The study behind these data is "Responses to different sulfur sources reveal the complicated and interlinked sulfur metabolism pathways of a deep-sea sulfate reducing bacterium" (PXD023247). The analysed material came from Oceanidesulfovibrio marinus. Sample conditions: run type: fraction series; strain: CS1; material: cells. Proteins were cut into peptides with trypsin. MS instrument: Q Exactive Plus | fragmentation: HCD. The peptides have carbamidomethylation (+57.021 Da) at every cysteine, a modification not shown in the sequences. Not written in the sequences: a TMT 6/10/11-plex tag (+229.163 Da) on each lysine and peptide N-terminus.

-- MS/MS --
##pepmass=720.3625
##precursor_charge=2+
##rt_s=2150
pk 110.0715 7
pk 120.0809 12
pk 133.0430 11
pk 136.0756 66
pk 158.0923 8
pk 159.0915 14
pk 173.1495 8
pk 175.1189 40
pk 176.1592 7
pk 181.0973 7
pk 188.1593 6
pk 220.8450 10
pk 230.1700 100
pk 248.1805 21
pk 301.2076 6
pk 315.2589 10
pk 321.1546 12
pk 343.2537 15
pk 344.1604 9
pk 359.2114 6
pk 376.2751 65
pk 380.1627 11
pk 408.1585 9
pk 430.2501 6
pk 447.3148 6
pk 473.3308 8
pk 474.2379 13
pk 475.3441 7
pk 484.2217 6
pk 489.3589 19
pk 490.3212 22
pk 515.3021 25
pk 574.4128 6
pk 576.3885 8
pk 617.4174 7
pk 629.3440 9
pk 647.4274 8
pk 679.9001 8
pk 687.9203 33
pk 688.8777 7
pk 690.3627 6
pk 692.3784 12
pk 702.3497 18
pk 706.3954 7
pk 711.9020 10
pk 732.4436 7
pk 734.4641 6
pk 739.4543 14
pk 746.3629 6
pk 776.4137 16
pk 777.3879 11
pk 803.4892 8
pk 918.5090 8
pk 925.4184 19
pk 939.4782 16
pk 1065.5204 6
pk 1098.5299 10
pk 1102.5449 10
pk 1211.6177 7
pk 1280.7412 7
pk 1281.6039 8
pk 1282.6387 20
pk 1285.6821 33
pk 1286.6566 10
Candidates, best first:
#1 GIDNFYYYR | 0.98
Modifications: only the fixed ones
Elemental formula: C66[13C]4H95N14[15N]O18
Precursor mass error: +1.4 ppm
Share of listed intensity explained: 36%
Protein: Glycogen debranching enzyme GlgX (glgX, A0A6P1ZEC9)
Protein positions: 287-295
Species: Oceanidesulfovibrio marinus
Measured neutral mass: 1438.710 Da
Residues the ladder does not order: G1-D3
Assignments: 175.1189 y1; 925.4184 y6; 515.3021 b3; 629.3440 b4; 776.4137 b5; 939.4782 b6; 1102.5449 b7; 158.0923 y1-NH3; 321.1546 y2-NH3; 484.2217 y3-NH3; 120.0809 imm. F; 136.0756 imm. Y; 230.1700 tag ion